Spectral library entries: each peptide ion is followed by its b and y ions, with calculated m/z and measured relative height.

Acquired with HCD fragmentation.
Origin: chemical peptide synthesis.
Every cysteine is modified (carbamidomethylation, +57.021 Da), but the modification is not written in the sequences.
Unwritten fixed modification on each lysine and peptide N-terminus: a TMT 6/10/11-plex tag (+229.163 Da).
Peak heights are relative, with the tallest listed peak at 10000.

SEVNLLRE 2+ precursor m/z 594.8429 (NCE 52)
148.06/300(y1) 304.16/1000(y2) 317.20/2500(b1)
417.25/500(y3) 446.24/10000(b2) 530.33/500(y4)
545.31/4900(b3) 644.37/200(y5) 659.36/5801(b4)
743.44/400(y6) 772.44/400(b5)

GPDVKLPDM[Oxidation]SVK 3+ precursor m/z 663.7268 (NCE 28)
376.28/1818(y1) 478.30/1818(b5^2) 499.27/4546(b3)
534.84/5454(b6^2) 640.88/10000(b8^2) 709.41/1818(y4)
745.95/2727(y9^2) 921.49/909(y6)

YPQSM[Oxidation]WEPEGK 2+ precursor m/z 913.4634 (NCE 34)
376.28/1000(y1) 393.23/9502(b1) 433.30/3301(y2)
490.29/400(b2) 562.34/400(y3) 618.34/800(b3)
659.39/10000(y4) 705.38/1000(b4) 717.35/800(y10^2)
788.44/1899(y5) 852.41/400(b5) 974.51/1300(y6)
1038.49/100(b6) 1121.55/200(y7) 1167.53/400(b7)
1208.58/200(y8) 1433.69/300(y10)

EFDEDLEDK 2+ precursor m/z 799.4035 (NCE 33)
359.21/4299(b1) 376.28/10000(y1) 491.30/1801(y2)
506.28/900(b2) 620.35/800(y3) 621.31/3501(b3)
733.43/2000(y4) 750.35/600(b4) 848.46/500(y5)
865.38/2400(b5) 977.50/1000(y6) 1092.53/300(y7)
1107.50/500(b7) 1222.53/1100(b8) 1239.59/400(y8)

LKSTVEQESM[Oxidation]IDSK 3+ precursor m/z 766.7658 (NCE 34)
343.25/700(b1) 350.76/700(b2^2) 376.28/2000(y1)
394.28/500(b3^2) 419.73/100(y5^2) 444.80/2600(b4^2)
463.31/10000(y2) 494.33/2700(b5^2) 558.86/5200(b6^2)
578.33/7300(y3) 622.88/5298(b7^2) 687.41/6401(b8^2)
691.42/3899(y4) 700.51/500(b2) 730.92/4199(b9^2)
787.54/100(b3) 804.44/1000(b10^2) 838.45/600(y5)
860.98/200(b11^2) 918.49/400(b12^2) 925.49/800(y6)
987.66/600(b5) 1054.53/300(y7) 1116.70/800(b6)
1244.76/400(b7) 1373.80/200(b8) 1460.84/200(b9)

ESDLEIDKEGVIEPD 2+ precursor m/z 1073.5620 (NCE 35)
134.04/700(y1) 231.10/4199(y2) 359.21/3501(b1)
446.24/900(b2) 561.27/7900(b3) 674.36/1400(b4)
694.89/1200(b8^2) 759.41/3401(b9^2) 787.92/7998(b10^2)
803.40/3999(b5) 837.45/10000(b11^2) 894.00/5601(b12^2)
916.48/1400(b6) 958.52/6401(b13^2) 1031.51/6099(b7)
1115.61/1300(y8) 1230.64/500(y9) 1343.73/500(y10)

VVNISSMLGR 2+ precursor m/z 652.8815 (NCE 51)
175.12/8599(y1) 232.14/1500(y2) 329.24/8599(b1)
345.22/800(y3) 428.31/4800(b2) 439.23/300(y8^2)
476.26/700(y4) 542.35/10000(b3) 563.30/700(y5)
650.33/700(y6) 655.43/1801(b4) 742.47/1700(b5)
763.41/400(y7) 829.50/500(b6) 877.46/200(y8)
976.52/300(y9)

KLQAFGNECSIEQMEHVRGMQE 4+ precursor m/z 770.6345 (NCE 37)
148.06/1300(y1) 276.12/300(y2) 294.22/1000(b1^2)
350.76/800(b2^2) 414.79/2800(b3^2) 428.71/900(y7^2)
450.31/4099(b4^2) 523.84/4299(b5^2) 552.35/3701(b6^2)
587.43/1000(b1) 609.37/8701(b7^2) 620.28/2200(y5)
622.78/400(y10^2) 673.90/9102(b8^2) 687.30/500(y11^2)
719.35/2700(y6) 753.91/6802(b9^2) 797.43/10000(b10^2)
853.97/2300(b11^2) 856.41/3899(y7) 918.49/3201(b12^2)
982.52/1500(b13^2) 985.45/3101(y8) 1116.49/2600(y9)
1244.55/2000(y10) 1373.59/2000(y11)

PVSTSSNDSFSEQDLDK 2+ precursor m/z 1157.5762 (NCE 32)
376.28/10000(y1) 426.29/2700(b2) 491.30/1700(y2)
513.32/1700(b3) 604.39/4900(y3) 614.37/1801(b4)
701.40/1801(b5) 719.41/1000(y4) 788.44/800(b6)
847.47/1100(y5) 976.51/500(y6) 1017.51/3799(b8)
1063.55/1200(y7) 1104.54/800(b9) 1251.61/900(b10)
1297.65/1700(y9)

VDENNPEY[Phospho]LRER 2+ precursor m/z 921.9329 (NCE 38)
175.12/3501(y1) 304.16/1801(y2) 329.24/4099(b1)
444.27/10000(b2) 460.26/300(y3) 521.74/400(y7^2)
573.31/2300(b3) 635.78/100(y9^2) 687.35/2200(b4)
700.30/200(y10^2) 757.82/200(y11^2) 770.36/500(b10^2)
801.39/3999(b5) 816.38/900(y5) 834.88/800(b11^2)
898.45/200(b6) 1027.49/1200(b7) 1042.47/1600(y7)
1156.51/300(y8) 1270.56/500(y9) 1383.60/400(b9)
1514.63/200(y11)

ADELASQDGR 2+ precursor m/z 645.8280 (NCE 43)
175.12/1400(y1) 232.14/10000(y2) 301.21/900(b1)
347.17/400(y3) 416.23/3501(b2) 475.23/200(y4)
545.28/4099(b3) 562.26/400(y5) 633.30/600(y6)
658.36/3000(b4) 729.40/1801(b5) 746.38/800(y7)
816.43/700(b6) 875.42/1500(y8) 944.49/100(b7)
990.45/500(y9) 1059.52/800(b8)

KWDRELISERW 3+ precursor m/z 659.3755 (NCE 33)
205.10/2433(y1) 294.22/1622(b1^2) 361.20/5407(y2)
444.77/5407(b3^2) 522.82/3514(b4^2) 544.80/10000(y8^2)
587.34/2027(b5^2) 587.43/1216(b1) 643.88/1622(b6^2)
690.36/676(y5) 700.43/1216(b7^2) 743.94/811(b8^2)
803.44/1486(y6) 808.46/5544(b9^2) 888.53/4190(b3)
932.48/1216(y7)